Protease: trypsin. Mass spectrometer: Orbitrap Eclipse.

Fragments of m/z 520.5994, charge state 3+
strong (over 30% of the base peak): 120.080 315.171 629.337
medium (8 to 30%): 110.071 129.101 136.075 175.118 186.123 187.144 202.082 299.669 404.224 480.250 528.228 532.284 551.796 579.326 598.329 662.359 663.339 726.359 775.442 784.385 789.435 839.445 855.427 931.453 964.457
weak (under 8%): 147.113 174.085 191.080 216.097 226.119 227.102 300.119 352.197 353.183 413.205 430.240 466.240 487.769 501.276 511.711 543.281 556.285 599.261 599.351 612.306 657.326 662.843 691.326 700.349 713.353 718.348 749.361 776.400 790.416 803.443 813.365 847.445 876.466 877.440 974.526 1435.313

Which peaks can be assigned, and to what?
175.118 = y1, 404.224 = y3, 532.284 = y4, 629.337 = y5, 315.171 = y5++, 776.400 = y6, 847.445 = y7, 186.123 = b2, 598.329 = b6, 299.669 = b6++, 713.353 = b7, 784.385 = b8, 931.453 = b9, 612.306 = y5-NH3, 352.197 = b4-H2O, 353.183 = b4-NH3, 226.119 = internal-PQ, 300.119 = internal-PSD, 413.205 = internal-PSDL, 528.228 = internal-PSDLD, 120.080 = Imm-F

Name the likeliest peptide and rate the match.
#1 GKPSDLDAFPQQTR (very strong)

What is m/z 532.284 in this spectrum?
m/z 532.284 is labelled y4, which refers to the last 4 residues (QQTR), charge 1+.

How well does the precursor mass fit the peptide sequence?
The m/z calculates to 520.5986, so the error is +1.5 ppm.